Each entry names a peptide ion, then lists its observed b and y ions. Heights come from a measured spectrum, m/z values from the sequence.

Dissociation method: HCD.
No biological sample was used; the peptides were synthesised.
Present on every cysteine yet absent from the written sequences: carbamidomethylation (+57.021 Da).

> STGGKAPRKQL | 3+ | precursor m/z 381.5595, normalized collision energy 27
• 132.102=2 = y(1)
• 189.087=13 = b(2)
• 356.727=2 = y(6)^2
• 420.774=4 = y(7)^2
• 442.259=1 = b(9)^2
• 449.285=8 = y(8)^2
• 477.796=100 = y(9)^2
• 506.288=5 = b(10)^2
• 528.320=24 = y(10)^2
• 641.409=20 = y(5)
• 712.446=15 = y(6)

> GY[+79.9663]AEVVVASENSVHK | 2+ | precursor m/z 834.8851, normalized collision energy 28
• 147.113=12 = y(1)
• 284.172=17 = y(2)
• 301.058=32 = b(2)
• 372.096=36 = b(3)
• 501.138=66 = b(4)
• 584.315=5 = y(5)
• 600.207=57 = b(5)
• 699.275=49 = b(6)
• 713.358=11 = y(6)
• 798.343=18 = b(7)
• 800.390=41 = y(7)
• 869.380=6 = b(8)
• 871.427=87 = y(8)
• 970.495=100 = y(9)
• 1069.564=94 = y(10)
• 1168.632=25 = y(11)
• 1297.675=4 = y(12)

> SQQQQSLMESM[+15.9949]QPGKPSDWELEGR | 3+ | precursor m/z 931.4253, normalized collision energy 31
• 175.119=5 = y(1)
• 181.095=1 = y(3)^2
• 216.098=58 = b(2)
• 232.140=23 = y(2)
• 344.156=24 = b(3)
• 361.183=14 = y(3)
• 472.215=12 = b(4)
• 474.267=14 = y(4)
• 496.228=2 = y(8)^2
• 544.754=3 = y(9)^2
• 600.274=5 = b(5)
• 603.310=6 = y(5)
• 608.801=2 = y(10)^2
• 637.312=2 = y(11)^2
• 685.839=18 = y(12)^2
• 789.389=40 = y(6)
• 800.390=3 = b(7)
• 866.902=8 = y(15)^2
• 904.416=7 = y(7)
• 991.448=5 = y(8)
• 996.943=10 = y(17)^2
• 1053.485=4 = y(18)^2
• 1088.501=100 = y(9)
• 1097.001=7 = y(19)^2
• 1161.031=3 = y(20)^2
• 1216.547=7 = b(21)^2
• 1273.617=9 = y(11)
• 1370.670=51 = y(12)
• 1498.729=2 = y(13)